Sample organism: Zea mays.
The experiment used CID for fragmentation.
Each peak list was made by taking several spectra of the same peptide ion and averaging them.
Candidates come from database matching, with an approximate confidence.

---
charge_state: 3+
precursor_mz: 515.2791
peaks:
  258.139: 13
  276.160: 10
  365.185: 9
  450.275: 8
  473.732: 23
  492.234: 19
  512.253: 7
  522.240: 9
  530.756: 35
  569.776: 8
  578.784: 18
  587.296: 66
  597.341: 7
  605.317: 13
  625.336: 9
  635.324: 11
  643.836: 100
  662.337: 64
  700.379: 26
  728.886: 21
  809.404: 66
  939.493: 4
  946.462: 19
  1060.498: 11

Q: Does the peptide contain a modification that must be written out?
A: None.

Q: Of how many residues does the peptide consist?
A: Length: 14 residues.

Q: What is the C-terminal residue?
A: Arginine (R)

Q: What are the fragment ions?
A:
- y2 +TR, 276.160
- y4 +SE, 492.234
- y5 +L, 605.317
- y6 +G, 662.337
- y7 +F, 809.404
- y8 +H, 946.462
- y8(2+), 473.732
- y9 +N, 1060.498
- y9(2+), 530.756
- y10(2+) +L, 587.296
- y11(2+) +L, 643.836
- y12(2+) +L, 700.379
- y13(2+) +G, 728.886
- b3 +SGL, 258.139
- b9, 939.493
- y9-NH3(2+), 522.240
- y10-NH3(2+), 578.784
- y11-NH3(2+), 635.324
- internal LNH, 365.185
- internal LNHF, 512.253

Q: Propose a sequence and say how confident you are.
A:
1. SGLLLNHFGLSETR (confident)

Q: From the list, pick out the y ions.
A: y2, y4, y5, y6, y7, y8, y9, y10, y11, y12 and y13.